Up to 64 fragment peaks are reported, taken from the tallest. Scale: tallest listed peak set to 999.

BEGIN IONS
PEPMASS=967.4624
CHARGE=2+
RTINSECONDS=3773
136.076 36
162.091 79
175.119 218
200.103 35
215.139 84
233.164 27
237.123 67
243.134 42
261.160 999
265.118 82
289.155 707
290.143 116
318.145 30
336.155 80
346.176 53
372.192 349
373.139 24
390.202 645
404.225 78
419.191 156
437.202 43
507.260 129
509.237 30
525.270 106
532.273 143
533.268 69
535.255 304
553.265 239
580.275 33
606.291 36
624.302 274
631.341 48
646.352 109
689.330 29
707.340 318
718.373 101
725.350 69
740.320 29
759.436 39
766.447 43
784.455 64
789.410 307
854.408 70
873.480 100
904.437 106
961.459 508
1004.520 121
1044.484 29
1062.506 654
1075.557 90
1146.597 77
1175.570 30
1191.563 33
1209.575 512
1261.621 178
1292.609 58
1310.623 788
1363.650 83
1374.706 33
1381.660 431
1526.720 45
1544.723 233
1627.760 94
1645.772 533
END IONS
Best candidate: [+26.0157]-YVTYATFTGDASVLEDR
ID confidence: likely
Not ruled out: none
Measured neutral mass: 1932.910 Da
Annotation: 175.119 is y1 | 290.143 is y2 | 419.191 is y3 | 532.273 is y4 | 631.341 is y5 | 718.373 is y6 | 789.410 is y7 | 904.437 is y8 | 961.459 is y9 | 1062.506 is y10 | 1209.575 is y11 | 1310.623 is y12 | 1381.660 is y13 | 1544.723 is y14 | 1645.772 is y15 | 289.155 is b2 | 390.202 is b3 | 553.265 is b4 | 624.302 is b5 | 725.350 is b6 | 1191.563 is y11-18 | 1292.609 is y12-18 | 1363.650 is y13-18 | 1526.720 is y14-18 | 1627.760 is y15-18 | 372.192 is b3-18 | 535.255 is b4-18 | 606.291 is b5-18 | 707.340 is b6-18 | 854.408 is b7-18 | 162.091 is a1 | 261.160 is a2 | 525.270 is a4 | 215.139 is internal-LE-28 | 237.123 is internal-TY-28 | 243.134 is internal-LE | 265.118 is internal-TY | 318.145 is internal-TYA-18 | 336.155 is internal-TYA | 437.202 is internal-TYAT | 136.076 is immonium Y

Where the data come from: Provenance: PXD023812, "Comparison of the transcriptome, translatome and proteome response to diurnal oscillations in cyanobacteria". Source species: Synechocystis sp. PCC 6803 substr. GT-I. The sample: strain: PCC 6803 substrain GT-I; material: cells; medium: BG-11; setting: turbidostat photobioreactor, artificial day-night light regime, 7% CO2. The digesting enzyme was trypsin. Instrument: Q Exactive HF, HCD.